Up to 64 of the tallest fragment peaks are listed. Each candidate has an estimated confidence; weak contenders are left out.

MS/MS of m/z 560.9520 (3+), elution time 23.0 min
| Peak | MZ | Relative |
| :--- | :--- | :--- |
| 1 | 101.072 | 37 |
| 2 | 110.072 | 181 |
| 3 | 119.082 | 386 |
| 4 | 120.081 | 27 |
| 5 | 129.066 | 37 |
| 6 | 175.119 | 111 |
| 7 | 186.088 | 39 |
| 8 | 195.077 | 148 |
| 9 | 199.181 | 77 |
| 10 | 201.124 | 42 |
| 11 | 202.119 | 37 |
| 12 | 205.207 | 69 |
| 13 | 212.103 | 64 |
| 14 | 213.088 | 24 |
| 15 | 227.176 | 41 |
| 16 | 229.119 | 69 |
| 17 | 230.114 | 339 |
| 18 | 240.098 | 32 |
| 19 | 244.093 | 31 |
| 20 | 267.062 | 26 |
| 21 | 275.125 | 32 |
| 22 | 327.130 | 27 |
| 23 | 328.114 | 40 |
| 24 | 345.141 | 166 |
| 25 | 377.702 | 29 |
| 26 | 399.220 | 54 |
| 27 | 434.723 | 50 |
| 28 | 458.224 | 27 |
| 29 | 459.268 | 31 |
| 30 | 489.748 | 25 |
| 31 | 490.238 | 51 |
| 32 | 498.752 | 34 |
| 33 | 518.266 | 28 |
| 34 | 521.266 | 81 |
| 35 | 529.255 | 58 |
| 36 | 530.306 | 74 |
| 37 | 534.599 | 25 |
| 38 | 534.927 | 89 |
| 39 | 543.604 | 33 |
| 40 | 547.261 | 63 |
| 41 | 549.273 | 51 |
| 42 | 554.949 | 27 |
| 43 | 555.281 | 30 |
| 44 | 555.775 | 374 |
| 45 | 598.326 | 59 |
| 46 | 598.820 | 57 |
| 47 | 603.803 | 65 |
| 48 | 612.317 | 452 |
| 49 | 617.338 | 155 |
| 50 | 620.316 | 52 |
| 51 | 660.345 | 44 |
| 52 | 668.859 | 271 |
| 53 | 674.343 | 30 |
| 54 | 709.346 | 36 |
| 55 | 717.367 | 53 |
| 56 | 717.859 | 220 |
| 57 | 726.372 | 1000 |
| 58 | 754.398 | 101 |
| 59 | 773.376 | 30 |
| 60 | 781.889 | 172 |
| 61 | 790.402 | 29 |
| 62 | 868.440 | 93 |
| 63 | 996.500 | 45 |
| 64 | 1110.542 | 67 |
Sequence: TQDLLNQNHSANAVR
Confidence in the match: 99%
Mods: none | Chemical formula: C68H113N25O25 | Calculated mass: 1679.8339 Da | Mass error: +0.1 ppm | From protein: DNA-dependent metalloprotease SPRTN (SPRTN, Q9H040) | Organism: Homo sapiens | Measured neutral mass: 1679.834 Da | Stretches of unproven order: N12-V14
Fragment annotation: Q immonium (101.07), H immonium (110.07), y(1) (175.12), int AN (186.09), int LL-CO (199.18), int DL-CO (201.12), a(2) (202.12), b(2)-H2O (212.10), b(2)-NH3 (213.09), int LL (227.18), int DL (229.12), b(2) (230.11), int QD (244.09), b(3)-H2O (327.13), b(3)-NH3 (328.11), b(3) (345.14), y(7) 2+ (377.70), y(8) 2+ (434.72), b(4) (458.22), y(4) (459.27), y(9)-H2O 2+ (489.75), y(9)-NH3 2+ (490.24), y(9) 2+ (498.75), y(5) (530.31), y(10)-NH3 2+ (547.26), parent-H2O 3+ (554.95), parent-NH3 3+ (555.28), y(10) 2+ (555.78), y(11)-NH3 2+ (603.80), y(11) 2+ (612.32), y(6) (617.34), y(12)-NH3 2+ (660.35), y(12) 2+ (668.86), y(13)-H2O 2+ (717.37), y(13)-NH3 2+ (717.86), y(13) 2+ (726.37), y(7) (754.40), y(14)-NH3 2+ (781.89), y(14) 2+ (790.40), y(8) (868.44), y(9) (996.50), y(10) (1110.54)

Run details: Sample species: Homo sapiens. Conditions of this sample: strain: U2OS; material: cells; method: Q Exactive HF; fraction: F2. The digest was prepared with trypsin. How were the ions fragmented? By HCD.